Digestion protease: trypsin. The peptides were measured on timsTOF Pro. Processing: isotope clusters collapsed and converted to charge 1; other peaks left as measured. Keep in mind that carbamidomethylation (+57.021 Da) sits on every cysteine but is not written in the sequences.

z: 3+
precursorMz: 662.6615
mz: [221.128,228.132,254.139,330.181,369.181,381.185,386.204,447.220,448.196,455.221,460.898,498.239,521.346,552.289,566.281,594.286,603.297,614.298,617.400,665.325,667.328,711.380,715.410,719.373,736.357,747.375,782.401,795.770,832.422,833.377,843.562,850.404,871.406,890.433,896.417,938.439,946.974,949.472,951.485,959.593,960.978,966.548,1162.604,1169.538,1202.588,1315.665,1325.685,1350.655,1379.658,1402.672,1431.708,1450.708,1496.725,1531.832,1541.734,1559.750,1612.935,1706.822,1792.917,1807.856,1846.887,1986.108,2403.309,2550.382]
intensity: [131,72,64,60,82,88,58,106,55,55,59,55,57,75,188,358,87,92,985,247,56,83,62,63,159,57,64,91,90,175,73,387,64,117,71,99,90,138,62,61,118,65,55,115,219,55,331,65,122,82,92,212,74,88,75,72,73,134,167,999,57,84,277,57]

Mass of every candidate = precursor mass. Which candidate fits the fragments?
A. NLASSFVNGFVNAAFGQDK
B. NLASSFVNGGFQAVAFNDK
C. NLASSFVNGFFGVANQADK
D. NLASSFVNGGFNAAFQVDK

The answer is A.

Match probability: 99%
Explained peaks:
mz,ion
850.404,y8+
594.286,y5+
665.325,y6+
833.377,y8-NH3+
736.357,y7+
949.472,y9+
1706.822,b17-H2O+
890.433,b9+
447.220,y4+
369.181,b4-NH3+
1496.725,y14-NH3+
228.132,b2+
871.406,y17-NH3++
719.373,b7+
386.204,b4+
455.221,b5-H2O+